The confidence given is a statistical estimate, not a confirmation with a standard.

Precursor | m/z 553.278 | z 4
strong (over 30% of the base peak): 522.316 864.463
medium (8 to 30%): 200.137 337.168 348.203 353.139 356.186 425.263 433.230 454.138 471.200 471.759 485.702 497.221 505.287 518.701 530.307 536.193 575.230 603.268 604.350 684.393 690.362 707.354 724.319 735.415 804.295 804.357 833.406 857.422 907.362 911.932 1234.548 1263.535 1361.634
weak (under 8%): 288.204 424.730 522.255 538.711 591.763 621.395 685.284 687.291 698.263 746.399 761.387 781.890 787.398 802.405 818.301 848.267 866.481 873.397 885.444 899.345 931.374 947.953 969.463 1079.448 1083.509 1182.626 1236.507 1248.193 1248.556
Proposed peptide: NLVAFHDFSSDLENVPHLR [good, 90%]
Elemental formula: C99H148N28O30; Explained intensity: 40%; Bonds covered: 8 of 18; Species: Mus musculus; Neutral mass: 2209.083 Da; Termini: one end was not made by the enzyme; Order taken from the database: N1-F5, H6-D7, F8-L12, L18-R19
Peak annotations:
  200.137 a2
  288.204 y2
  348.203 PHL internal
  425.263 y3
  471.200 AFHD internal
  505.287 y4-NH3
  522.316 y4
  604.350 y5-NH3
  621.395 y5
  707.354 y12 2+
  735.415 y6
  833.406 y14 2+
  864.463 y7

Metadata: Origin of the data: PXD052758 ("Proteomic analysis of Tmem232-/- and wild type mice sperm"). Sample organism: Mus musculus. The peptides come from proteins digested with trypsin. The experiment used timsTOF Pro as its mass spectrometer. Fragments with a clear isotope pattern were recalculated as singly charged ions.